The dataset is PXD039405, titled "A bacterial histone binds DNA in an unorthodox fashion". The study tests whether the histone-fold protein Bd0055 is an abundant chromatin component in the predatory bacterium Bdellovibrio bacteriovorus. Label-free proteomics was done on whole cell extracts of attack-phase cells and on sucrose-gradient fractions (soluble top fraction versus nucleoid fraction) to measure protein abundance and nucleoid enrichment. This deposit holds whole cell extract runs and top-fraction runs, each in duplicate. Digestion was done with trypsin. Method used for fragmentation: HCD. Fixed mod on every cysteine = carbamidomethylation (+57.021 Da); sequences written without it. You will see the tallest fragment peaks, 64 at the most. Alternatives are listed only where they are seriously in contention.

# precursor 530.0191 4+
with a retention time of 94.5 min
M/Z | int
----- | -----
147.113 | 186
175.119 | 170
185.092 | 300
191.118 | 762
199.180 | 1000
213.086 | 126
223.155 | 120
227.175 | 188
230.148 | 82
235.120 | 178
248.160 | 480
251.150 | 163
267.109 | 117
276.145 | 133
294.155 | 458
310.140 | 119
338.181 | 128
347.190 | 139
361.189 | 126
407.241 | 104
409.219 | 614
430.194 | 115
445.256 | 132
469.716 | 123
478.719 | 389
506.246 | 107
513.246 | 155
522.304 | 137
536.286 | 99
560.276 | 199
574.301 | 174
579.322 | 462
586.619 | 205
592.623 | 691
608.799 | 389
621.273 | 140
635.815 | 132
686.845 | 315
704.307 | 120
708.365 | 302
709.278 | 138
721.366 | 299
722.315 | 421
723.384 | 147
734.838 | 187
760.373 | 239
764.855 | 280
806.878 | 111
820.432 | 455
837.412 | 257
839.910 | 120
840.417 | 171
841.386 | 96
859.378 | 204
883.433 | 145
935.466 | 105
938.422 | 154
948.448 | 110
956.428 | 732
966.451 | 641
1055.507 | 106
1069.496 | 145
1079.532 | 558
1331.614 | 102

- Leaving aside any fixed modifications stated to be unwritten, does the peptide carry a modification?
  No, none.

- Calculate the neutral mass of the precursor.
  First m/z − 1.00728, then × 4: 2116.047 Da.

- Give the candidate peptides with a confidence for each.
  LLDPPLHEFVPHTDEETK
Certainty: confident

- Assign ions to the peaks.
  199.180 [a2] | 956.428 [y8] | 592.623 [y15³⁺] | 248.160 [y2] | 722.315 [y6] | 478.719 [y8²⁺] | 721.366 [internal PPLHEF] | 859.378 [y7] | 560.276 [y14³⁺] | 227.175 [b2] | 734.838 [y12²⁺] | 147.113 [y1] | 574.301 [internal PPLHE] | 840.417 [y14²⁺ M+1] | 513.246 [internal HEFV] | 938.422 [y8-H2O] | 723.384 [internal PLHEFV] | 621.273 [y5] | 709.278 [internal PHTDEE] | 445.256 [internal PPLH] | 469.716 [y8-H2O²⁺] | 704.307 [y6-H2O] | 839.910 [y14²⁺] | 310.140 [internal DPP] | 430.194 [y7²⁺] | 506.246 [y4] | 1055.507 [y9] | 1331.614 [y11] | 230.148 [y2-H2O]
Probably co-isolated: AFGVHIEEEGLAYR/3 at m/z 530.94, with 175.119 [y1] | 338.181 [y2] | 409.219 [y3] | 522.304 [y4] | 579.322 [y5] | 708.365 [y6] | 837.412 [y7] | 883.433 [b8] | 966.451 [y8] | 1069.496 [b10] | 1079.532 [y9]